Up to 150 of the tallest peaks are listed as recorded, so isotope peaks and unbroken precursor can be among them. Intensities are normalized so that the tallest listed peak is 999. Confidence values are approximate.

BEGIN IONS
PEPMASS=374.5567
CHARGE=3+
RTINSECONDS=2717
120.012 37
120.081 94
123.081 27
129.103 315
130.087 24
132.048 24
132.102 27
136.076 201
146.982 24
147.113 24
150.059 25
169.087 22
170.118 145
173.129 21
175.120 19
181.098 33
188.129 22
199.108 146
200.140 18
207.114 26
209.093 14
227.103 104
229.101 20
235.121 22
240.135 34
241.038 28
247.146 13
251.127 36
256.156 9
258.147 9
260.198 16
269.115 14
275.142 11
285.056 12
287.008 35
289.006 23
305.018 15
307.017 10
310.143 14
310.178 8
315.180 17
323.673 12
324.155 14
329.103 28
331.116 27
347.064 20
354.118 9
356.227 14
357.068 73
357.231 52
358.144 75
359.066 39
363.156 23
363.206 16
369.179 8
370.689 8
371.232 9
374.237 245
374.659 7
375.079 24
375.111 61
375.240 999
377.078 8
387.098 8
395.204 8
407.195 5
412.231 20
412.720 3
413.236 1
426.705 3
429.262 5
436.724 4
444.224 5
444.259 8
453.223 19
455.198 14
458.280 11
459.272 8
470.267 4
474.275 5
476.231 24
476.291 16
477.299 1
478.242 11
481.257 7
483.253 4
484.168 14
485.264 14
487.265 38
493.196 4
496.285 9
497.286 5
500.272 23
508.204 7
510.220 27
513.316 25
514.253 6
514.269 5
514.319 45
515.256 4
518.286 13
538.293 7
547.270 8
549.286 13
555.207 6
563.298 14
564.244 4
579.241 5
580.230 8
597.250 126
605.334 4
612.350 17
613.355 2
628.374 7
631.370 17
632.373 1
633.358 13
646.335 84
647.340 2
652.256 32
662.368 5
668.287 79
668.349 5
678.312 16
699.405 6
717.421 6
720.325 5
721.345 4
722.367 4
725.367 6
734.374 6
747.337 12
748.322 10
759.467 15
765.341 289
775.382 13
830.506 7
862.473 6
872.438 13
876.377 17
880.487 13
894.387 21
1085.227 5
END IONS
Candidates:
1. KYAKLEEKL | 70%
2. YAKIKEEKI | 20%
More than one sequence is compatible with the scan.
What each peak is, assuming the first: 132.102 y1, 136.076 immonium Y, 260.198 y2, 275.142 b2-NH3, 363.206 b3, 371.232 y3-H2O, 474.275 b4-NH3, 500.272 y4-H2O, 518.286 y4, 631.370 y5, 632.373 y5 isotope, 759.467 y6, 830.506 y7, 862.473 b7

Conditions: The biological source of the sample is Homo sapiens. Recorded for this sample: material: lung tumor tissue; clinical group: non-small cell lung carcinoma; extract: MHC class I immunoprecipitation (W6/32), eluted peptides. The peptides were analyzed without enzymatic digestion. The experiment used orbitrap as its mass spectrometer.